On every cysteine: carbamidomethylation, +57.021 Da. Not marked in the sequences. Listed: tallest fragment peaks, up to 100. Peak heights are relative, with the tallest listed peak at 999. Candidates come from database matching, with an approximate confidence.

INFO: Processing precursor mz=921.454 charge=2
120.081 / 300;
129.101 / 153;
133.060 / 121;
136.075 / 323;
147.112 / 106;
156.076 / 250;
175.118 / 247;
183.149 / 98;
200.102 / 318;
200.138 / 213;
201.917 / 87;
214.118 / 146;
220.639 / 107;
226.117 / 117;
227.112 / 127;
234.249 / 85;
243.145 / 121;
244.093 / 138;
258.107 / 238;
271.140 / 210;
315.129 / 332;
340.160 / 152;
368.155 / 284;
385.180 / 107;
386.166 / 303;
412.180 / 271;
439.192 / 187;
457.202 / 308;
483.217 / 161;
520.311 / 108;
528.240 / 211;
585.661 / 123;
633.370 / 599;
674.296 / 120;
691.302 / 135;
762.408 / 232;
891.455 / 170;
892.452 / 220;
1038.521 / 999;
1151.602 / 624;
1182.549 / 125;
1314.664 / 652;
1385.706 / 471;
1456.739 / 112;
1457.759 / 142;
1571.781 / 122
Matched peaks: 120.081 (imm(F)) | 136.075 (imm(Y)) | 175.118 (y1+) | 200.102 (b3+) | 243.145 (a4+) | 244.093 (int(GAD)) | 258.107 (int(ADA)) | 271.140 (b4+) | 315.129 (int(AGAD)) | 368.155 (b5-H2O+) | 386.166 (b5+) | 439.192 (b6-H2O+) | 457.202 (b6+) | 528.240 (b7+) | 633.370 (y5+) | 691.302 (b8+) | 762.408 (y6+) | 891.455 (y7+) | 1038.521 (y8+) | 1151.602 (y9+) | 1314.664 (y10+) | 1385.706 (y11+) | 1456.739 (y12+) | 1571.781 (y13+)
Leading candidate: AAGADAAYIFEEPFTIR
Assignment confidence: secure, 99%
Molecular formula: C85H124N20O26
Share of listed intensity explained: 71%
Backbone bonds with an ion: 11 of 16
From protein: ATP-dependent 6-phosphofructokinase, muscle type (Pfkm, P47857)
Residues: 587-603

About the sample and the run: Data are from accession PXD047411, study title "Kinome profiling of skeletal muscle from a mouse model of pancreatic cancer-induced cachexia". Origin (species): Mus musculus. Proteins were cut into peptides with trypsin. The peptide ions were fragmented by HCD; the mass spectrometer was Q Exactive HF.